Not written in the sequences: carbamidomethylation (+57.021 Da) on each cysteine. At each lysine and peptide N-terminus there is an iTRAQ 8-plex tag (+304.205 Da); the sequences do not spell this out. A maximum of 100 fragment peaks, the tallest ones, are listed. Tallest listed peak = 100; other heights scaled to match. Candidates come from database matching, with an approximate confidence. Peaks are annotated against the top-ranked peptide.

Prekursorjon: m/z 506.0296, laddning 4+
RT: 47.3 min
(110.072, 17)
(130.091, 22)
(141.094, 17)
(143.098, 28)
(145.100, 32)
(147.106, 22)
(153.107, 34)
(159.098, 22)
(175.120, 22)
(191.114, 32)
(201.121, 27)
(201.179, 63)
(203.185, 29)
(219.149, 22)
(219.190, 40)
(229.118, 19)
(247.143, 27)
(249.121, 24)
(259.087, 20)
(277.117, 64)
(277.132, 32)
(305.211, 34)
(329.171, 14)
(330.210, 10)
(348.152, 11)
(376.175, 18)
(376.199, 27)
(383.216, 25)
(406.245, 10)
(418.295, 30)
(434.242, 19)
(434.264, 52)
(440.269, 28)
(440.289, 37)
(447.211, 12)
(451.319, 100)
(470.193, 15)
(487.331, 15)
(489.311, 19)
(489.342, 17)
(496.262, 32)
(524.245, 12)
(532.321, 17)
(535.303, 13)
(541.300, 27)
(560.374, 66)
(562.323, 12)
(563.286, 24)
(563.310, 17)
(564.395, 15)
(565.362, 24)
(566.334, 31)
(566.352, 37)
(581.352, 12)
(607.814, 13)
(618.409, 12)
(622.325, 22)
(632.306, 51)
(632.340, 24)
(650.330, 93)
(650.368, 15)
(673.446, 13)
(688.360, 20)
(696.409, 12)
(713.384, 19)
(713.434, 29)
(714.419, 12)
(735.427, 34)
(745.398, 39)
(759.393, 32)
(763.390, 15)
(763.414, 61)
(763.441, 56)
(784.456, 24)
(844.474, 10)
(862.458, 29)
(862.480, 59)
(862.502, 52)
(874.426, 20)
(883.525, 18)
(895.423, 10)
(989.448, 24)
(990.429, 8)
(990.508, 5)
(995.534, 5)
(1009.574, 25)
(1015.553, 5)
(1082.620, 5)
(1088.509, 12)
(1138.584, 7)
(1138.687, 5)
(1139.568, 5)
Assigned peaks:
451.319 y1
566.352 y2
784.456 y4
883.525 y5
650.330 b3
763.414 b4
862.480 b5
1138.584 b7
995.534 y6-17
745.398 b4-18
844.474 b5-18
535.303 a2
622.325 a3
305.211 intact tag
Interpretation: EESLVFEVAFDK
Confidence: high
Mods: only the fixed ones; Calculated monoisotopic mass: 2020.0978 Da; Backbone bonds with an ion: 7 of 11; Organism: Arachis hypogaea; Order taken from the database: E1-S3, F6-E7, A9-F10

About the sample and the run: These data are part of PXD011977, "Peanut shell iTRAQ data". The sample is from Arachis hypogaea. Recorded for this sample: run type: fraction series; material: shell; extract: high-pH reversed-phase peptide fraction; itraq channels: mixed treatment conditions. The digestion used trypsin. Tandem mass spectra were obtained on TripleTOF 5600.